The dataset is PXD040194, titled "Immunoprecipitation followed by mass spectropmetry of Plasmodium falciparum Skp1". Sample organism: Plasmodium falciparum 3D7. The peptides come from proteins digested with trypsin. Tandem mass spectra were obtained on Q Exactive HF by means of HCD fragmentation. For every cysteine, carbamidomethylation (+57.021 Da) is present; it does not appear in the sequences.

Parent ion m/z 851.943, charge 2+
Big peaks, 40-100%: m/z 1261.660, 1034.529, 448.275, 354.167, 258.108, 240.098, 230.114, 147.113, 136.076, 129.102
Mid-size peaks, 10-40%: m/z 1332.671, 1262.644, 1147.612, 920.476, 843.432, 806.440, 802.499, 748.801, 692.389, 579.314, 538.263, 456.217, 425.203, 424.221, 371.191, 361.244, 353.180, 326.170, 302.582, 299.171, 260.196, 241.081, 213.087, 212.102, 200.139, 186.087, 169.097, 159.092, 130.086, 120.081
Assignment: QELANINNNLMSTLK (firm)
PTMs: none
Protein match: Ring-infected erythrocyte surface antigen (PF3D7_0102200, Q8I0U6)
Location: 732-746
Measured neutral mass: 1701.871 Da
Stretches of unproven order: Q1-E2
Interpreted peaks: 129.102 (y1-18), 130.086 (y1-17), 147.113 (y1), 186.087 (int(AN)), 230.114 (a2), 240.098 (b2-18), 241.081 (b2-17), 258.108 (b2), 260.196 (y2), 299.171 (int(LAN)), 353.180 (b3-18), 354.167 (b3-17), 361.244 (y3), 371.191 (b3), 424.221 (b4-18), 425.203 (b4-17), 448.275 (y4), 456.217 (int(NINN)), 538.263 (b5-18), 579.314 (y5), 692.389 (y6), 806.440 (y7), 843.432 (precursor-17(2+)), 920.476 (y8), 1034.529 (y9), 1147.612 (y10), 1261.660 (y11), 1332.671 (y12)